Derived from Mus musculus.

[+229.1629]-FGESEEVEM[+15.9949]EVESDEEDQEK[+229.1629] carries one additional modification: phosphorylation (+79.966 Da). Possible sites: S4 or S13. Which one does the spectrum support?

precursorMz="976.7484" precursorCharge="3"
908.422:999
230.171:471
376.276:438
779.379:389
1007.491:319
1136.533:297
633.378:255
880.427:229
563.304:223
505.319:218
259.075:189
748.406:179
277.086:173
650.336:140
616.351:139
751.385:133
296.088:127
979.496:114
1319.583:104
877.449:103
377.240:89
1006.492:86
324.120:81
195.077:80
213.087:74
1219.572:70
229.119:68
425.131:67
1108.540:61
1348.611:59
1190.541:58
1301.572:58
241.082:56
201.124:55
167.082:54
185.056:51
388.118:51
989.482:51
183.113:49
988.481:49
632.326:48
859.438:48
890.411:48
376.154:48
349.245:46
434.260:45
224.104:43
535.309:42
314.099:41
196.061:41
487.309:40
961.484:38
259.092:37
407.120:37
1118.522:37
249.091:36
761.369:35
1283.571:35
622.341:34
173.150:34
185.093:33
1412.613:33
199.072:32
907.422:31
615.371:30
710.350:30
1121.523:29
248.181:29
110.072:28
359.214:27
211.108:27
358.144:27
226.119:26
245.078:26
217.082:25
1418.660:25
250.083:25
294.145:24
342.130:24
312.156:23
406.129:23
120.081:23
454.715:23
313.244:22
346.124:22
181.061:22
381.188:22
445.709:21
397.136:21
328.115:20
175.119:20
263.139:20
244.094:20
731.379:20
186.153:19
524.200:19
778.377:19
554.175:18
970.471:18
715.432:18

site: S13 | peptide: [+229.1629]-FGESEEVEM[+15.9949]EVES[+79.9663]DEEDQEK[+229.1629]. Ion evidence (b5 at 779.379, b6 at 908.422 and b7 at 1007.491) fits S13, not S4.

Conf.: near certain, 99%
Peak annotations:
| m/z | ion |
|---|---|
| 120.081 | Imm-F |
| 199.072 | int ES-H2O |
| 201.124 | int EV-CO |
| 211.108 | int EV-H2O |
| 217.082 | int ES |
| 229.119 | int EV |
| 230.171 | intact tag |
| 241.082 | int EE-H2O |
| 244.094 | int DQ |
| 245.078 | int DE |
| 249.091 | int EM[+15.9949]-CO |
| 259.075 | int EM[+15.9949]-H2O |
| 259.092 | int EE |
| 277.086 | int EM[+15.9949] |
| 328.115 | int ESE-H2O |
| 346.124 | int ESE |
| 349.245 | a1 |
| 358.144 | int VEM[+15.9949]-H2O |
| 376.154 | int VEM[+15.9949] |
| 376.276 | y1 |
| 377.240 | b1 |
| 388.118 | int EM[+15.9949]E-H2O |
| 406.129 | int EM[+15.9949]E |
| 434.260 | b2 |
| 487.309 | y2-H2O |
| 505.319 | y2 |
| 535.309 | a3 |
| 563.304 | b3 |
| 615.371 | y3-H2O |
| 616.351 | y3-NH3 |
| 622.341 | a4 |
| 632.326 | b4-H2O |
| 633.378 | y3 |
| 650.336 | b4 |
| 731.379 | y4-NH3 |
| 748.406 | y4 |
| 751.385 | a5 |
| 761.369 | b5-H2O |
| 779.379 | b5 |
| 859.438 | y5-H2O |
| 877.449 | y5 |
| 880.427 | a6 |
| 890.411 | b6-H2O |
| 908.422 | b6 |
| 979.496 | a7 |
| 988.481 | y6-H2O |
| 989.482 | b7-H2O |
| 1006.492 | y6 |
| 1007.491 | b7 |
| 1108.540 | a8 |
| 1118.522 | b8-H2O |
| 1121.523 | y7 |
| 1136.533 | b8 |
| 1190.541 | y8-H3PO4 |
| 1219.572 | b9-CH4SO |
| 1283.571 | b9 |
| 1319.583 | y9-H3PO4 |
| 1348.611 | b10-CH4SO |
| 1412.613 | b10 |
| 1418.660 | y10-H3PO4 |